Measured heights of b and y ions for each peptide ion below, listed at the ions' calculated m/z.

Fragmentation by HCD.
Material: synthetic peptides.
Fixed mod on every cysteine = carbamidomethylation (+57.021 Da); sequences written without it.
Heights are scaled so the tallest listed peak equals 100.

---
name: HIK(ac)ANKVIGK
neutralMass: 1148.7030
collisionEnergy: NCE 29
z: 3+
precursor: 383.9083
data:
- [147.113, 33, "y(1)"]
- [204.134, 100, "y(2)"]
- [208.647, 2, "y(4)++"]
- [211.132, 9, "b(3)++"]
- [251.150, 42, "b(2)"]
- [272.694, 5, "y(5)++"]
- [317.218, 66, "y(3)"]
- [367.719, 6, "b(6)++"]
- [416.287, 41, "y(4)"]
- [417.253, 42, "b(7)++"]
- [421.256, 35, "b(3)"]
- [450.287, 19, "y(8)++"]
- [473.795, 8, "b(8)++"]
- [492.293, 38, "b(4)"]
- [502.306, 5, "b(9)++"]
- [506.829, 11, "y(9)++"]
- [544.382, 11, "y(5)"]
- [606.336, 29, "b(5)"]
- [658.425, 6, "y(6)"]
- [729.462, 9, "y(7)"]
- [734.431, 17, "b(6)"]
- [833.499, 3, "b(7)"]
- [899.567, 3, "y(8)"]

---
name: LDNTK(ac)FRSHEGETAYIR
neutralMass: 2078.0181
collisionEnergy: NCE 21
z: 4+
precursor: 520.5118
data:
- [226.137, 2, "y(3)++"]
- [229.118, 21, "b(2)"]
- [288.203, 1, "y(2)"]
- [312.179, 1, "y(5)++"]
- [443.218, 2, "b(11)+++"]
- [451.266, 17, "y(3)"]
- [469.733, 1, "y(8)++"]
- [486.232, 10, "b(12)+++"]
- [489.244, 1, "y(12)+++"]
- [519.915, 5, "b(13)+++"]
- [522.303, 7, "y(4)"]
- [543.594, 1, "b(14)+++"]
- [545.946, 4, "y(13)+++"]
- [571.291, 5, "b(9)++"]
- [579.629, 11, "y(14)+++"]
- [617.643, 99, "y(15)+++"]
- [623.351, 8, "y(5)"]
- [655.985, 100, "y(16)+++"]
- [728.844, 5, "b(12)++"]
- [779.368, 6, "b(13)++"]
- [809.415, 2, "y(7)"]
- [814.887, 2, "b(14)++"]

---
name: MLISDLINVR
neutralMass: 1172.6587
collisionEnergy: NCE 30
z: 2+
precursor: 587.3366
data:
- [175.119, 5, "y(1)"]
- [245.132, 71, "b(2)"]
- [274.187, 2, "y(2)"]
- [358.216, 9, "b(3)"]
- [388.230, 10, "y(3)"]
- [445.248, 2, "b(4)"]
- [465.274, 2, "y(8)++"]
- [501.314, 15, "y(4)"]
- [521.816, 1, "y(9)++"]
- [560.275, 3, "b(5)"]
- [614.398, 21, "y(5)"]
- [673.359, 1, "b(6)"]
- [729.425, 24, "y(6)"]
- [816.457, 100, "y(7)"]
- [929.541, 89, "y(8)"]
- [1042.625, 11, "y(9)"]

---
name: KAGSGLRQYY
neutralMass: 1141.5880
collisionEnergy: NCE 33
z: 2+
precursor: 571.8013
data:
- [182.081, 4, "y(1)"]
- [200.139, 6, "b(2)"]
- [257.161, 2, "b(3)"]
- [345.145, 2, "y(2)"]
- [399.733, 2, "b(8)++"]
- [481.264, 9, "b(9)++"]
- [514.298, 2, "b(6)"]
- [629.304, 3, "y(4)"]
- [670.399, 3, "b(7)"]
- [742.388, 2, "y(5)"]
- [798.458, 2, "b(8)"]
- [799.410, 11, "y(6)"]
- [886.442, 10, "y(7)"]
- [943.463, 75, "y(8)"]
- [961.521, 2, "b(9)"]
- [1014.500, 100, "y(9)"]

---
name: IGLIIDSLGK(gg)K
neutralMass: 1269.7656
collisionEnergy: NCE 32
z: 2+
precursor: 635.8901
data:
- [147.113, 4, "y(1)"]
- [171.113, 12, "b(2)"]
- [284.197, 62, "b(3)"]
- [389.251, 7, "y(2)"]
- [397.281, 23, "b(4)"]
- [437.753, 2, "y(7)++"]
- [446.272, 20, "y(3)"]
- [494.295, 4, "y(8)++"]
- [510.365, 2, "b(5)"]
- [550.837, 3, "y(9)++"]
- [559.356, 8, "y(4)"]
- [579.348, 3, "y(10)++"]
- [625.392, 1, "b(6)"]
- [646.388, 25, "y(5)"]
- [712.424, 2, "b(7)"]
- [761.415, 62, "y(6)"]
- [874.499, 100, "y(7)"]
- [987.583, 38, "y(8)"]
- [1100.667, 5, "y(9)"]
- [1157.689, 17, "y(10)"]